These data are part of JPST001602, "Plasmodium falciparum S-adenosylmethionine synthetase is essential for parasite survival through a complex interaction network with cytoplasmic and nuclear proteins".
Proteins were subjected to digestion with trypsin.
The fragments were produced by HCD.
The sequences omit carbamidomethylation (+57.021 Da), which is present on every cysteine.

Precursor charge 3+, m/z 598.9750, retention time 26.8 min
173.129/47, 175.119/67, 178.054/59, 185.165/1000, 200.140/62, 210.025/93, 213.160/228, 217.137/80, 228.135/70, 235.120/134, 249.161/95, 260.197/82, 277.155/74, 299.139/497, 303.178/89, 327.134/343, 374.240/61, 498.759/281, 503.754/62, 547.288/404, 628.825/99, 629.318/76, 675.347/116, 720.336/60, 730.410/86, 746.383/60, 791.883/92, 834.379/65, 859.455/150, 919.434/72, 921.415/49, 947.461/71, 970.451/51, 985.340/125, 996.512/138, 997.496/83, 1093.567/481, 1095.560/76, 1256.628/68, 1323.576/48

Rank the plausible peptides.
#1 VIYYYPHEINENIK | 99%

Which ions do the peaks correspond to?
185.165 a2; 299.139 YY-28 internal; 1093.567 y9; 547.288 y9^2; 327.134 YY internal; 498.759 y8^2; 213.160 b2; 859.455 y7; 996.512 y8; 235.120 PH internal; 249.161 IY-28 internal; 791.883 y12^2; 730.410 y6; 260.197 y2; 277.155 IY internal; 228.135 IN internal; 1256.628 y10; 200.140 IN-28 internal; 374.240 y3; 720.336 PHEINE internal